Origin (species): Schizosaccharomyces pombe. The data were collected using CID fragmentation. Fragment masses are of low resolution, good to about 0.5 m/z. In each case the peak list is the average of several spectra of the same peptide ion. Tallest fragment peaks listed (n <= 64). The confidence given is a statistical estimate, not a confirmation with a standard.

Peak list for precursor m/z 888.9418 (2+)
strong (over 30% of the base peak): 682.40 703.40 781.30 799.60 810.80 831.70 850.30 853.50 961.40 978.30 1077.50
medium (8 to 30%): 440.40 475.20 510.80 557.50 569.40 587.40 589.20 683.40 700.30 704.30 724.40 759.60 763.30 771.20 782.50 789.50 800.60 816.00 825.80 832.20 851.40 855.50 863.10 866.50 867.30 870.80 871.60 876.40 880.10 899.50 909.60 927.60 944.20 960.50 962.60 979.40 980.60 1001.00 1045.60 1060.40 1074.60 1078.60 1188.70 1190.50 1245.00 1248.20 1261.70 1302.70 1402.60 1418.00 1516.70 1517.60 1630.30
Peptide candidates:
#1 ELSGEALVQFNNDVNK (near certain)
PTMs: none
Elemental formula: C76H121N21O28
Calculated monoisotopic mass: 1775.8690 Da
Cleavages seen: 10 of 15
Species: Schizosaccharomyces pombe
Assigned peaks:
y4 475.20
y5 +N 589.20
y6 +N 703.40
y7 +F 850.30
y8 +Q 978.30
y9 +V 1077.50
y10 +L 1190.50
y11 +A 1261.70
y13++ +GE 724.40
b6 587.40
b7 +L 700.30
b8 +V 799.60
b9 +Q 927.60
b10 +F 1074.60
b11 +N 1188.70
b12 +N 1302.70
b14 +DV 1516.70
y8-H2O 960.50
y8-NH3 961.40
y9-NH3 1060.40
b7-H2O 682.40
b8-H2O 781.30
prec-H2O++ 880.10
b7-H2O M+1 683.40
y6 M+1 704.30
b8 M+1 800.60
y7 M+1 851.40
y8-NH3 M+1 962.60
y8 M+1 979.40
y9 M+1 1078.60
b14 M+1 1517.60